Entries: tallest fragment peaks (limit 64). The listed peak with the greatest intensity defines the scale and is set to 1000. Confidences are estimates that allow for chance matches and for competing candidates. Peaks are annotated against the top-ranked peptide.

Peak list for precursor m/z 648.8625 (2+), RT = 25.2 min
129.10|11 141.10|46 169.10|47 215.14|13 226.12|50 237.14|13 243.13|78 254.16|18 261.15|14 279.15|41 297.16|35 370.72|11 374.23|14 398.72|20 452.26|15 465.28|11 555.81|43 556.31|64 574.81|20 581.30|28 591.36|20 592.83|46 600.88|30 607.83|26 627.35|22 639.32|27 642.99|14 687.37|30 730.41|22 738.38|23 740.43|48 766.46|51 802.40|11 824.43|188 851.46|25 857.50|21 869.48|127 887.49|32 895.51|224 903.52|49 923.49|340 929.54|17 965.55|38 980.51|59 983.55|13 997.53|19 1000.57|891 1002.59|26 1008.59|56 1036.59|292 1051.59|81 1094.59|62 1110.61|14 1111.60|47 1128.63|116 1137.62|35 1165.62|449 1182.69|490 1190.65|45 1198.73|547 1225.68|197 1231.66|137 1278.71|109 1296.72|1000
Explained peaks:
- y2, 261.15
- y3, 374.23
- y6, 766.46
- y7, 903.52
- y7++, 452.26
- y8, 1000.57
- y9, 1128.63
- y10, 1225.68
- b2, 169.10
- b3, 297.16
- b6, 687.37
- b7, 824.43
- b8, 923.49
- b9, 1036.59
- b10, 1165.62
- y2-H2O, 243.13
- y8-NH3, 983.55
- y9-H2O, 1110.61
- y9-NH3, 1111.60
- y9-H2O++, 555.81
- y9-NH3++, 556.31
- b3-H2O, 279.15
- a2, 141.10
- a9, 1008.59
- p, 1296.72
- internal-PQ, 226.12
- internal-HV, 237.14
- internal-PHRHV, 627.35
- internal-PHRHVL, 740.43
Best candidate: APQPHRHVLEI, probability 0.99
PTMs: none; Matched intensity: 64%; Taxon: Homo sapiens; Precursor neutral mass: 1295.710 Da

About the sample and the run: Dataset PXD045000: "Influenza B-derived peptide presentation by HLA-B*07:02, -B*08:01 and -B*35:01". Derived from Homo sapiens. Measurement was carried out with no protease digestion. Spectra from Q Exactive.